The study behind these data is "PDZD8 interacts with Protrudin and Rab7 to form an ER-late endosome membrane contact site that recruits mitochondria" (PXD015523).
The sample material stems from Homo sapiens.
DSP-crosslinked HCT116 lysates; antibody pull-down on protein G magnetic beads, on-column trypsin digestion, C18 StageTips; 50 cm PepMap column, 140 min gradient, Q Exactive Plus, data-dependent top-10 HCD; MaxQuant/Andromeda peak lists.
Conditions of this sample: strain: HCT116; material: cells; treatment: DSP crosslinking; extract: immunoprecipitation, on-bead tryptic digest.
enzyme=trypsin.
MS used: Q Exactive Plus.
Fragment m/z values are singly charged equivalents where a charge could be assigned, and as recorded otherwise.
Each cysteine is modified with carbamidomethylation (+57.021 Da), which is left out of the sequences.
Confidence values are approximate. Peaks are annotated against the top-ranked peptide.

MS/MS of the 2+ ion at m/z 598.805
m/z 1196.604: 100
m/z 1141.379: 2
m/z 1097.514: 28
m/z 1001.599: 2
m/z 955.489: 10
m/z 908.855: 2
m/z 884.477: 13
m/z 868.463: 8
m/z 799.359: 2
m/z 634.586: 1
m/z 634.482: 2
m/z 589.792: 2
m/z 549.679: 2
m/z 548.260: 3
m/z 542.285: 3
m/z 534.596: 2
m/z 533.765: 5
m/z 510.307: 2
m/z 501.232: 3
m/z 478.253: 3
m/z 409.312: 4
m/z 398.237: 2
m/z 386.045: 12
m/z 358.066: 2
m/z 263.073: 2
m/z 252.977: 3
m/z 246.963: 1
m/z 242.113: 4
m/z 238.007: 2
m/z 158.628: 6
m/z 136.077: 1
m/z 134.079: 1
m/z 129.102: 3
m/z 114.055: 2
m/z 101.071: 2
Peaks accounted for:
  101.071 immonium Q
  114.055 b1
  129.102 y1-18
  242.113 b2
  398.237 y4
  478.253 y10(2+)
  533.765 y11-17(2+)
  542.285 y11(2+)
  589.792 precursor-18(2+)
  799.359 b8
  868.463 y9
  955.489 y10
  1196.604 precursor
Matches:
1. [Acetyl]-AQSGGEARPGPK: 90%
Mods: acetylation on the N-terminus | Theoretical neutral mass: 1195.5945 Da | Matched intensity: 60% | Backbone bonds with an ion: 4 of 11 | From protein: La-related protein 6 (LARP6, Q9BRS8) | Residues: 2-13 | Protein's organism: Homo sapiens